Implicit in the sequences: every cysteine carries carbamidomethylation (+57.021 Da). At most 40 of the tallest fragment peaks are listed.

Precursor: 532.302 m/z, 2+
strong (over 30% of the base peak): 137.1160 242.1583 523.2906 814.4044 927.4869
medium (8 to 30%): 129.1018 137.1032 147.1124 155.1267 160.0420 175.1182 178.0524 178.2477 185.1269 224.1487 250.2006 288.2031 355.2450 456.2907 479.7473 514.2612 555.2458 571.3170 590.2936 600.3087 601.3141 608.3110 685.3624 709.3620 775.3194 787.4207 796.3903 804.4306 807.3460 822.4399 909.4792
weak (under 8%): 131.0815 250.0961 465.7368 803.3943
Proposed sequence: K(+8)LENDTISK(+8)
How sure: 99%
Chemical formula: C32[13C]12H78N8[15N]4O17 | Calculated monoisotopic mass: 1062.5892 Da | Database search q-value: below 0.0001 | Measured neutral mass: 1062.589 Da
Fragment annotation: 137.1160: y1-H2O, 155.1267: y1, 224.1487: y2-H2O, 242.1583: y2, 250.2006: b2, 355.2450: y3, 456.2907: y4, 523.2906: precursor-H2O++, 571.3170: y5, 590.2936: b5-H2O, 608.3110: b5, 685.3624: y6, 709.3620: b6, 796.3903: y7-H2O, 804.4306: b7-H2O, 814.4044: y7, 822.4399: b7, 909.4792: b8, 927.4869: y8

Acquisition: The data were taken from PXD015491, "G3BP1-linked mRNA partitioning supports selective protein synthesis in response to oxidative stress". Sampled organism(s): Homo sapiens. Sample details: strain: PC-3; material: cells; extract: streptavidin pull-down of APEX-biotinylated proteins; silac mix: light empty-vector APEX control and heavy APEX-G3BP1. Peptides were generated by digestion with trypsin. Acquisition: HCD on Orbitrap Fusion Lumos.